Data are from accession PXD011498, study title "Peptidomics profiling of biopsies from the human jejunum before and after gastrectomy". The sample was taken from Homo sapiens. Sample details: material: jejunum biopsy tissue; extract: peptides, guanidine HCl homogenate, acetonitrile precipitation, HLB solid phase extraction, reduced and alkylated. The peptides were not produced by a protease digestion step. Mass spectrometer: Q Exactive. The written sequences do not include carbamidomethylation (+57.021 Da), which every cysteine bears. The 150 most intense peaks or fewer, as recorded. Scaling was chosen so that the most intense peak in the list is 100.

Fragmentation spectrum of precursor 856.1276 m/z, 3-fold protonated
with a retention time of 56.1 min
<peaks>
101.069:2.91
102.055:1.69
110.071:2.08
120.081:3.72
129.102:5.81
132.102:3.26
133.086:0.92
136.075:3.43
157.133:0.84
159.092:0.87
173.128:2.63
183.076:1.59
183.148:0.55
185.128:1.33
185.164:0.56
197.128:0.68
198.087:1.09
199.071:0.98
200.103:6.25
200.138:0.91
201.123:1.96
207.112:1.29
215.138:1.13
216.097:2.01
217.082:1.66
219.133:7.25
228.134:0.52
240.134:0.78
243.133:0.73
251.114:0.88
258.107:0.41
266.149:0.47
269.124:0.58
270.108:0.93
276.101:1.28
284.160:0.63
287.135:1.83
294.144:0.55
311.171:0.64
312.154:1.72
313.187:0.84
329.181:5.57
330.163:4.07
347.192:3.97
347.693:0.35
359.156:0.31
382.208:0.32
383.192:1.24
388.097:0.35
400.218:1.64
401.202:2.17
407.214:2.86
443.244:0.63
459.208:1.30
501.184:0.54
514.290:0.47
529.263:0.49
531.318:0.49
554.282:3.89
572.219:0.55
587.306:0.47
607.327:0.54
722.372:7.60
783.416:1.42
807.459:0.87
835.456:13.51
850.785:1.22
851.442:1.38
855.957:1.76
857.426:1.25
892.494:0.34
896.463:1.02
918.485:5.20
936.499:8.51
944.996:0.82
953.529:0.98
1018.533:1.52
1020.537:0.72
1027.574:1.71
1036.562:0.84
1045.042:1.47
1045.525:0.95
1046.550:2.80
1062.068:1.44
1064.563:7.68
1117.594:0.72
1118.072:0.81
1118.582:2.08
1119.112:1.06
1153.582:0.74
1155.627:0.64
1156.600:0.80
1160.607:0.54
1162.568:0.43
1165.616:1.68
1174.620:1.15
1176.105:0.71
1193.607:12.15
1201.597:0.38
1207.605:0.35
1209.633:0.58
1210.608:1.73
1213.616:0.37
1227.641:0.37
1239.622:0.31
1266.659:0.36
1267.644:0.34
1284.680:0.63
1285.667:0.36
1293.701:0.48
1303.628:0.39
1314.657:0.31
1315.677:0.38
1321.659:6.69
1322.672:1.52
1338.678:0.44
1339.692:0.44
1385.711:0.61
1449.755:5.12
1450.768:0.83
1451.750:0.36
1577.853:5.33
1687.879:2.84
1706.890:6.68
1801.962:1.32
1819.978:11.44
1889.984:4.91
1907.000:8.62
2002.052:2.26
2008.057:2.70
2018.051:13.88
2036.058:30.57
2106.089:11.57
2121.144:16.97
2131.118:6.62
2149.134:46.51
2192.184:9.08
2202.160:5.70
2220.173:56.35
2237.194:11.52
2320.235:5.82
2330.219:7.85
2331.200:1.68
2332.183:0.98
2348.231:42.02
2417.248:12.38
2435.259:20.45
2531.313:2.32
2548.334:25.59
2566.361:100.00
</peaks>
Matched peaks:
132.102: y1 +I
219.133: y2 +S
347.192: y3 +Q
531.318: y5 +IA
251.114: b2 +[+42.0106]-AH
407.214: b3 +R
554.282: b4 +F
722.372: b6 +PA
835.456: b7 +L
936.499: b8 +T
1064.563: b9 +Q
1193.607: b10 +E
1321.659: b11 +Q
1449.755: b12 +K
1577.853: b13 +K
1706.890: b14 +E
1819.978: b15 +L
1907.000: b16 +S
2036.058: b17 +E
1018.533: b17(2+)
2149.134: b18 +I
2220.173: b19 +A
2348.231: b20 +Q
1174.620: b20(2+)
2435.259: b21 +S
201.123: y2-H2O
329.181: y3-H2O
330.163: y3-NH3
400.218: y4-H2O
401.202: y4-NH3
514.290: y5-NH3
918.485: b8-H2O
1046.550: b9-H2O
1801.962: b15-H2O
1889.984: b16-NH3
944.996: b16-H2O(2+)
2018.051: b17-H2O
2131.118: b18-H2O
2202.160: b19-H2O
2330.219: b20-H2O
1165.616: b20-H2O(2+)
2417.248: b21-H2O
1209.633: b21-NH3(2+)
807.459: a7
1036.562: a9
2008.057: a17
2121.144: a18
2192.184: a19
2320.235: a20
2566.361: p
157.133: internal AL-CO
185.128: internal AL
197.128: internal LT-H2O
198.087: internal QS-H2O
199.071: internal SE-H2O
200.103: internal AQ
215.138: internal LT
216.097: internal QS
217.082: internal SE
243.133: internal EL
258.107: internal QE
269.124: internal AQS-H2O
287.135: internal AQS
313.187: internal IAQ
359.156: internal TQE
459.208: internal ELSE
102.055: imm E
110.071: imm H
120.081: imm F
1322.672: b11 13C
1450.768: b12 13C
First choice: [+42.0106]-AHRFPALTQEQKKELSEIAQSI
Confidence in the match: almost certain
Modified residues: acetylation on the N-terminus; Calculated mass: 2565.3551 Da; Precursor error: +2.3 ppm; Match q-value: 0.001; Measured neutral mass: 2565.361 Da; Order not fixed by the main ion series: A1-H2, P5-A6